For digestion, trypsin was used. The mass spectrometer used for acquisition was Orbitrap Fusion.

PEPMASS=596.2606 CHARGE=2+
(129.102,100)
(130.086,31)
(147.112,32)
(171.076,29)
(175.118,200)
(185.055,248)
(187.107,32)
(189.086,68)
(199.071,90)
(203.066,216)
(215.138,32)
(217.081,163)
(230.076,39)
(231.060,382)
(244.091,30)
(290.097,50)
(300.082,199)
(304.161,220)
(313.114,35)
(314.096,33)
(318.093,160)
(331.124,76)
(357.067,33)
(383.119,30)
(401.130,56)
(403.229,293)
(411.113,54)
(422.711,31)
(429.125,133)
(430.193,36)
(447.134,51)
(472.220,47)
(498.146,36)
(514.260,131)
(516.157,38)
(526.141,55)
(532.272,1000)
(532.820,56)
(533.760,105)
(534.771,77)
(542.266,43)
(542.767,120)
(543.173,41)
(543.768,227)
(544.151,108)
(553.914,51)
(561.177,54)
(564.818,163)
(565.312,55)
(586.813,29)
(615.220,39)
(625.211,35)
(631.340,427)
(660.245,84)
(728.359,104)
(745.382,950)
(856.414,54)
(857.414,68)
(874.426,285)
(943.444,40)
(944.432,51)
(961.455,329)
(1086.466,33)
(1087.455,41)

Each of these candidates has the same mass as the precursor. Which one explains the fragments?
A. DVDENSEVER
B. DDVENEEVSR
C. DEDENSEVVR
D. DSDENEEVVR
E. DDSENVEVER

Answer: E

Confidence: 0.99
Peak identities: 175.118 -> y1 | 189.086 -> internal SE-CO | 199.071 -> internal SE-H2O | 203.066 -> a2 | 217.081 -> internal SE | 231.060 -> b2 | 244.091 -> internal EN | 290.097 -> a3 | 300.082 -> b3-H2O | 304.161 -> y2 | 313.114 -> internal SEN-H2O | 318.093 -> b3 | 331.124 -> internal SEN | 403.229 -> y3 | 429.125 -> b4-H2O | 430.193 -> internal SENV | 447.134 -> b4 | 514.260 -> y4-H2O | 532.272 -> y4 | 544.151 -> b5-NH3 | 561.177 -> b5 | 631.340 -> y5 | 660.245 -> b6 | 728.359 -> y6-NH3 | 745.382 -> y6 | 856.414 -> y7-H2O | 874.426 -> y7 | 943.444 -> y8-H2O | 944.432 -> y8-NH3 | 961.455 -> y8